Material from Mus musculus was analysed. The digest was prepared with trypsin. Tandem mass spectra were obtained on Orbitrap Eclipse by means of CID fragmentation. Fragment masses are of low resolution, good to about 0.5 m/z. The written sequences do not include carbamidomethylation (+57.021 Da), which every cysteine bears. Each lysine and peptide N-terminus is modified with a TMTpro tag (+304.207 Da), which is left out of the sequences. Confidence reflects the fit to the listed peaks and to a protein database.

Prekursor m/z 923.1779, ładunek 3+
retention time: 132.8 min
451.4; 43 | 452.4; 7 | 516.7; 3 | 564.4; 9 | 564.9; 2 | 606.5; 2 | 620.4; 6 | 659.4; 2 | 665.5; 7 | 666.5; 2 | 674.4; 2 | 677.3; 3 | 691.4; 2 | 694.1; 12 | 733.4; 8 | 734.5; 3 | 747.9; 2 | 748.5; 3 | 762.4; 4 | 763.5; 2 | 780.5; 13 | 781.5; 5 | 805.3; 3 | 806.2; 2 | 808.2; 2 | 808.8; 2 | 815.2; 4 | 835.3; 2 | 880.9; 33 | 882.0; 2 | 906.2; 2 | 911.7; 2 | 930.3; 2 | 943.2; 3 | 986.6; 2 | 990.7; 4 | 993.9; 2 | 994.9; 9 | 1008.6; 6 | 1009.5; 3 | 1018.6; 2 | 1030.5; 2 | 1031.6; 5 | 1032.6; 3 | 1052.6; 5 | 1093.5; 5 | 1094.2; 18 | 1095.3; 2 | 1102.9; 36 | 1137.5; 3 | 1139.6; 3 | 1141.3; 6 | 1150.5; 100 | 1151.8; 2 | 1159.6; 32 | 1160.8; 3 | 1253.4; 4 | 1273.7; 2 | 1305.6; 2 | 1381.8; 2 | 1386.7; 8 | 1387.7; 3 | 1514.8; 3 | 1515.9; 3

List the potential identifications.
DSILGQLQNLQNMDLDTIK
Assignment confidence: confident

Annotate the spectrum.
y1 (451.4); y1 isotope (452.4); y2 (564.4); b3 (620.4); y3 (665.5); y3 isotope (666.5); b10++ (694.1); b4 (733.4); b4 isotope (734.5); y4 (780.5); y4 isotope (781.5); b12++ (815.2); b13++ (880.9); y6-H2O (990.7); b15++ (994.9); y6 (1008.6); y6 isotope (1009.5); b7 (1031.6); b7 isotope (1032.6); b17++ (1102.9); y7 (1139.6); b18-H2O++ (1150.5); b18++ or b8 (1159.6); b9 (1273.7); y9 (1381.8); b10 (1386.7); b10 isotope (1387.7); b11 (1514.8); b11 isotope (1515.9)

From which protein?
Complexin-4 (Cplx4, Q80WM3), residues 121 to 139.

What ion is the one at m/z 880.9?
m/z 880.9 is due to b13++, that is, the first 13 residues (DSILGQLQNLQNM), charge 2+.